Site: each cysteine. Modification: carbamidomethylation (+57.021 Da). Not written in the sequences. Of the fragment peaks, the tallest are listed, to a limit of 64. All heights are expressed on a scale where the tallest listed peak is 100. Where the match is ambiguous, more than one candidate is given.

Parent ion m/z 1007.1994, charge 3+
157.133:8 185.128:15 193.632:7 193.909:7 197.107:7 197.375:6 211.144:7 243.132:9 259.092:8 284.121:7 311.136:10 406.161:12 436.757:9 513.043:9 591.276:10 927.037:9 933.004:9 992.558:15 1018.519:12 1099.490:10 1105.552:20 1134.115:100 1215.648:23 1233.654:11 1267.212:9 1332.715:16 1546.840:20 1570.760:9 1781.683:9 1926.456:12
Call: ALEEFYPADNPIITIVKSGATGNLTQTR 90%
Modified residues: none
Monoisotopic mass: 3018.5662 Da
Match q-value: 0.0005
Protein match: DNA-directed RNA polymerase subunit beta' (rpoC, A0QS66)
Stretches of unproven order: A1-L2, E3-F5, P7-D9, N10-I13, T14-I15, G19-R28
Matched peaks:
157.133 8 a2
185.128 15 b2
193.632 7 unknown
193.909 7 unknown
197.107 7 unknown
197.375 6 unknown
211.144 7 internal PI
243.132 9 internal LE
259.092 8 internal EE
284.121 7 internal PAD
311.136 10 internal FY
406.161 12 internal EEF
436.757 9 unknown
513.043 9 unknown
591.276 10 unknown
927.037 9 unknown
933.004 9 unknown
992.558 15 y19 2+
1018.519 12 y10
1099.490 10 unknown
1105.552 20 y11
1134.115 100 y22 2+
1215.648 23 y23 2+
1233.654 11 y12
1267.212 9 unknown
1332.715 16 y13
1546.840 20 y15
1570.760 9 unknown
1781.683 9 unknown
1926.456 12 unknown

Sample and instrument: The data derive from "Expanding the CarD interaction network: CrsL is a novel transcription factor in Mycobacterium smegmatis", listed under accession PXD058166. The specimen is from Mycolicibacterium smegmatis. Conditions of this sample: material: cells; genotype: CarD-FLAG; treatment: anhydrotetracycline induction; dose: 1 ng/mL anhydrotetracycline; time: stationary phase (24 h); medium: Middlebrook 7H9 with 0.2% glycerol and 0.05% Tween 80; extract: anti-FLAG immunoprecipitation eluate. Digestion protease: trypsin. Run on Orbitrap Fusion Lumos, fragmented with HCD.